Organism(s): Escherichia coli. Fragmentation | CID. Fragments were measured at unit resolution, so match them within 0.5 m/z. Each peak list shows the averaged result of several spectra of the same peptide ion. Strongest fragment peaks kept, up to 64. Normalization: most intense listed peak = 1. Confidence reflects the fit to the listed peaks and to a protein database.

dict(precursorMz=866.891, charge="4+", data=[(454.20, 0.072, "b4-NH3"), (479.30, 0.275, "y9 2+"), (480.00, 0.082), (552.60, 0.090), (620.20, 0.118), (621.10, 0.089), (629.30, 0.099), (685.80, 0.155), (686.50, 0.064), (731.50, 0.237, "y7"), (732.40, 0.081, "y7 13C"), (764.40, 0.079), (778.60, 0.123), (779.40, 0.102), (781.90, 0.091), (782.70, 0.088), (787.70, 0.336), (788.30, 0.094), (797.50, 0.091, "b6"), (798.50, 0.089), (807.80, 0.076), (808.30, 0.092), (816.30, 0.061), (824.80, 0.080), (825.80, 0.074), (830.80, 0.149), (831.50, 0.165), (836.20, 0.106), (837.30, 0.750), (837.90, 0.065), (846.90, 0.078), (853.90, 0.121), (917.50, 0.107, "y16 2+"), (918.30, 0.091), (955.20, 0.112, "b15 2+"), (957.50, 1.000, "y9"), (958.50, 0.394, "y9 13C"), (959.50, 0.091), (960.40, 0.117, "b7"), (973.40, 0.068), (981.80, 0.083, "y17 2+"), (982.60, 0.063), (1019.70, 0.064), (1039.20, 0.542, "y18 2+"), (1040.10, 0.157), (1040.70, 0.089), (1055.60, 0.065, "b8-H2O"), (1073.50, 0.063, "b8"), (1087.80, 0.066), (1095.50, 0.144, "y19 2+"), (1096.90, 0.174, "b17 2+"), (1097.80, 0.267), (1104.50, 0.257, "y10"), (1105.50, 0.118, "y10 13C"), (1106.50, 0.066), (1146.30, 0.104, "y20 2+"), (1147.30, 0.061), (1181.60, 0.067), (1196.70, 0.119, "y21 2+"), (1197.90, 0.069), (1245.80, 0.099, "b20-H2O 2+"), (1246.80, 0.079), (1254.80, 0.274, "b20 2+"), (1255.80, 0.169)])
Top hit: QENVYYYITTLNENYHM[Oxidation]PAM[Oxidation]PEGAEEGIR (prob. 0.90)
Modified residues: oxidation on M17 and oxidation on M20
Explained intensity: 48%
Cleavages seen: 13 of 28
Protein: Pyruvate dehydrogenase E1 component (aceE, P0AFG8)
Protein positions: 683-711
Residues whose order the peaks leave open: Q1-Y6, N14-Y15, H16-M17, P18-A19, P21-E22, G23-R29